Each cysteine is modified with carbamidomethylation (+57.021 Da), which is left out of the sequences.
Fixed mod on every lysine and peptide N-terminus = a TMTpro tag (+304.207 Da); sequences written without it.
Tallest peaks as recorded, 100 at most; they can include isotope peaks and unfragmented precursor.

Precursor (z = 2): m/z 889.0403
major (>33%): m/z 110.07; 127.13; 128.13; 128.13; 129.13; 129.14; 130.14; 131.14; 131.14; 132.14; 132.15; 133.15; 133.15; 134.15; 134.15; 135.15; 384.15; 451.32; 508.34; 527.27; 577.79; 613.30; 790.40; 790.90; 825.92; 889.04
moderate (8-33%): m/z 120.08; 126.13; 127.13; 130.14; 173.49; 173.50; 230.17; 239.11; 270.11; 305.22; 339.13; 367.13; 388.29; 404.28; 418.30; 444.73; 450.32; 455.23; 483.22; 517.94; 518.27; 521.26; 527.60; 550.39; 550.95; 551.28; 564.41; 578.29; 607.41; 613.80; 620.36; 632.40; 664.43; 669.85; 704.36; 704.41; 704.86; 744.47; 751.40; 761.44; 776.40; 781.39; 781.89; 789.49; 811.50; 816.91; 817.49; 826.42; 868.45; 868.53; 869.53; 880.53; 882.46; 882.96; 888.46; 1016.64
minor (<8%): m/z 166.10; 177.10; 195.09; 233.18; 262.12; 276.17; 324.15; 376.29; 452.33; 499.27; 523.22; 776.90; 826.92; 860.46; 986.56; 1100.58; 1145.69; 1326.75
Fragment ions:
* 451.32 = y1 +K
* 564.41 = y2 +I
* 1016.64 = y6
* 1145.69 = y7 +E
* 418.30 = b1 +L
* 632.40 = b3 +VD
* 761.44 = b4 +E
* 986.56 = b6 +PQ
* 1326.75 = b9 +NLI
* 880.53 = parent-NH3^2+
* 889.04 = parent^2+
* 305.22 = cleaved tag
* 126.13 = reporter
* 127.13 = reporter
* 127.13 = reporter
* 128.13 = reporter
* 128.13 = reporter
* 129.13 = reporter
* 129.14 = reporter
* 130.14 = reporter
* 130.14 = reporter
* 131.14 = reporter
* 131.14 = reporter
* 132.14 = reporter
* 132.15 = reporter
* 133.15 = reporter
* 133.15 = reporter
* 134.15 = reporter
* 134.15 = reporter
* 135.15 = reporter
* 452.33 = y1 13C
Candidates: {"LVDEPQNLIK": 0.99}
PTMs: only the fixed ones
Precursor error: +1.0 ppm
Bonds covered: 6 of 9
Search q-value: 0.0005
Neutral mass: 1776.066 Da
Cleavage: one end was not made by the enzyme

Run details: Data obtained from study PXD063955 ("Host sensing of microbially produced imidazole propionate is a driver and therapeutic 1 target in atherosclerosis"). Species of origin: Mus musculus. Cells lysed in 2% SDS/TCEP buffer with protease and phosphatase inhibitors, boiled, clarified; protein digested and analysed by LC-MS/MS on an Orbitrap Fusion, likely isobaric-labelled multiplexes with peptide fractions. Cleavage enzyme: trypsin. Precursors were fragmented using HCD; instrument: Orbitrap Fusion.